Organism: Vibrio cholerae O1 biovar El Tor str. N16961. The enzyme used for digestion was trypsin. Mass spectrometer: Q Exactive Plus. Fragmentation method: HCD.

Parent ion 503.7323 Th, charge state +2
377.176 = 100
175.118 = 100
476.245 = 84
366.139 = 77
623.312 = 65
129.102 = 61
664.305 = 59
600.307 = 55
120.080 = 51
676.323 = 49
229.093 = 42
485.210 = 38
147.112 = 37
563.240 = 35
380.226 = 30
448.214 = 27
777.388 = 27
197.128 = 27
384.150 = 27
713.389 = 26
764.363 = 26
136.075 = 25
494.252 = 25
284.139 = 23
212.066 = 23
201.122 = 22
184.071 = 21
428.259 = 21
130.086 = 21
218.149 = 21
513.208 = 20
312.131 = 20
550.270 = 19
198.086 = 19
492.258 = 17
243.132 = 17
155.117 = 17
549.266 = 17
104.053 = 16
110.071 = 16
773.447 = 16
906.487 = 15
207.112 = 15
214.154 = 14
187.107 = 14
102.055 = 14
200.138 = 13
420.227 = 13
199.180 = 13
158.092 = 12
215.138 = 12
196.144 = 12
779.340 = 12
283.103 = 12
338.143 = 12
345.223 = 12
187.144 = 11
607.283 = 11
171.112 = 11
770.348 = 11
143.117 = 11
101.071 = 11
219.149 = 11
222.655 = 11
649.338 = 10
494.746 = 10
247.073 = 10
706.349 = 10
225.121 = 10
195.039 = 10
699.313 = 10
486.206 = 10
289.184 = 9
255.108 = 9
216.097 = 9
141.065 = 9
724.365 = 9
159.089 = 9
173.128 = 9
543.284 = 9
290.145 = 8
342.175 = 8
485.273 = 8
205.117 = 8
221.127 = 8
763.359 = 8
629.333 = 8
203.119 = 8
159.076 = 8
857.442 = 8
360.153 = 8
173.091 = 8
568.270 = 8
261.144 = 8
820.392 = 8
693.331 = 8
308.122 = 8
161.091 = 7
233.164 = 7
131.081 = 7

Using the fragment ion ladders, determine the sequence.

The precursor at m/z 503.7323, charge 2+, has a neutral mass of 1005.450 Da.

Starting from water plus a proton (19.018), the y series reads from the C-terminus:
y1 175.118: +156.100 = R
y2 290.145: +115.027 = D
y3 377.176: +87.031 = S
y4 476.245: +99.069 = V
y5 623.312: +147.067 = F
y6 724.365: +101.053 = T
From the final y ion to the full peptide (MH+): 282.09 = a gap, left open

b series, read from the N-terminus, beginning at a proton (1.007):
b? 283.103: +282.096 = a gap, left open
b? 384.150: +101.047 = T

The steps fix <282.096>TFVSDR, where a mass stands for residues that they leave open.

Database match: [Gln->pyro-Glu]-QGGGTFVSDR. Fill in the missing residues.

[Gln->pyro-Glu]-QGGG accounts for the 282.096 gap (calc. 282.096).
Peptide mass: 1005.452 Da (calculated).

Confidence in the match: 99%
Assigned peaks:
101.071 Imm-Q
120.080 Imm-F
141.065 a2
158.092 y1-NH3
175.118 y1
198.086 a3
216.097 int. GGT
255.108 a4
283.103 b4
290.145 y2
360.153 y3-NH3
366.139 b5-H2O
377.176 y3
384.150 b5
448.214 y9++
476.245 y4
513.208 b6-H2O
623.312 y5
699.313 b8-H2O
706.349 y6-H2O
724.365 y6
820.392 y8-H2O